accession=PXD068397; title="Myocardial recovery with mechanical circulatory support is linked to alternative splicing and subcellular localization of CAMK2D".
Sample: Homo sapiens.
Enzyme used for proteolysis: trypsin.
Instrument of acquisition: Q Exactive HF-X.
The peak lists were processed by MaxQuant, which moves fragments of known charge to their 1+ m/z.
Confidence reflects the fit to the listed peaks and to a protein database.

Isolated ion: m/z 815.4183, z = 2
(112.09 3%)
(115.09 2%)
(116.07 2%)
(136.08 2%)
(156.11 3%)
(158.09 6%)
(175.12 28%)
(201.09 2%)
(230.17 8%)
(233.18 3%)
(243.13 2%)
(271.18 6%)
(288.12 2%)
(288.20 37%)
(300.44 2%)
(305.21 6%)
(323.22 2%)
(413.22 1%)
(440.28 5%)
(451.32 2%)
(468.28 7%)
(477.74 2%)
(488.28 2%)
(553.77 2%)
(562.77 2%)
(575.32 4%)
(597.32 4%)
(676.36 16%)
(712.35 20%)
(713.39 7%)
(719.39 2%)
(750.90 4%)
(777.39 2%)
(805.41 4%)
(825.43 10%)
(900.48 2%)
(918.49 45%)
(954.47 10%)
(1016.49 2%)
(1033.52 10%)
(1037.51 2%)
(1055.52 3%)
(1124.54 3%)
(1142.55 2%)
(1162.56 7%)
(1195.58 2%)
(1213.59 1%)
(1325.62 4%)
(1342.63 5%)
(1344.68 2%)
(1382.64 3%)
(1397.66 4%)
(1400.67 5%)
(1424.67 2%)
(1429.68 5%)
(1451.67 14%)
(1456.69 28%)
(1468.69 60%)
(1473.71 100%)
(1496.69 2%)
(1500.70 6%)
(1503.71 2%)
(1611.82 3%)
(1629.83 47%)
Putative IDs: {"(+304.21)-YEDLETSAELR": "99%"}
Modified residues: a TMTpro tag on the N-terminus; Molecular formula: C64[13C]7H113N15[15N]2O26; Monoisotopic mass: 1628.8218 Da; Explained intensity: 52%; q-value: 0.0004; Source protein: Titin (TTN, Q8WZ42); Location: 9745-9755; Organism: Homo sapiens; Measured neutral mass: 1628.822 Da
Interpreted peaks:
mz,ion
1629.83,precursor
918.49,y8
288.20,y2
175.12,y1
712.35,b3
676.36,y6
1033.52,y9
825.43,b4
954.47,b5
1162.56,y10
468.28,b1
271.18,y2-17
305.21,whole tag
158.09,y1-17
440.28,a1
1342.63,b9
597.32,b2
575.32,y5
805.41,y7
1055.52,b6
1124.54,b7-18
112.09,R-17 immonium
136.08,Y immonium
900.48,y8-18
243.13,internal LE
1037.51,b6-18
1195.58,b8-18
488.28,y4
1142.55,b7
1016.49,y9-17
201.09,internal AE
288.12,internal SAE
1213.59,b8